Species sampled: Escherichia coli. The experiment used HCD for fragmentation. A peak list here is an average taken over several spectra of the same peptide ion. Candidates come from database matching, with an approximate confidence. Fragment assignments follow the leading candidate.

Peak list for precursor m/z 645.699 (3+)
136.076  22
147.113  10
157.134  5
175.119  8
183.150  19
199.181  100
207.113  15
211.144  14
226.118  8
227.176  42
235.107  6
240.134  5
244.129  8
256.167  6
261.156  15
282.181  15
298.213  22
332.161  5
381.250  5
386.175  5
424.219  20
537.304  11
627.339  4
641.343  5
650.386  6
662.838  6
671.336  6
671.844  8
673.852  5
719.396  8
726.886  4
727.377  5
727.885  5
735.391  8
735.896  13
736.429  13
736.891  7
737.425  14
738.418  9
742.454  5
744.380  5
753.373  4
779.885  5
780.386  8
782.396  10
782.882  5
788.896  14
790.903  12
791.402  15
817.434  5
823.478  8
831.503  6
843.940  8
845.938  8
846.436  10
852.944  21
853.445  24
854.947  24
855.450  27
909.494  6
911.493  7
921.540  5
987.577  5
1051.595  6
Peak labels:
m/z 147.113: y1+ +K
m/z 261.156: y2+ +N
m/z 424.219: y3+ +Y
m/z 537.304: y4+ +I
m/z 650.386: y5+ +L
m/z 737.425: y6+ +S
m/z 921.540: y8+ +AL
m/z 227.176: b2+ +LI
m/z 298.213: b3+ +A
m/z 742.454: b7+
m/z 244.129: y2-NH3+
m/z 199.181: a2+
m/z 183.150: internal PI-CO
m/z 207.113: internal AY-CO
m/z 211.144: internal PI
m/z 235.107: internal AY
m/z 282.181: internal PIA
m/z 332.161: internal AYP
m/z 381.250: internal PIAV
m/z 136.076: imm Y
m/z 738.418: y6+ iso1
Candidate sequences:
* LIAYPIAVE[+43.9898]ALSLIYNK (prob. 99%)
Modifications: carboxylation on E9
Molecular formula: C92H147N19O26
Theoretical neutral mass: 1934.0765 Da
Intensity explained: 49%
Cleavages seen: 10 of 16
Protein's organism: Escherichia coli
Order taken from the database: Y4-A7, V8-E9, A10-L11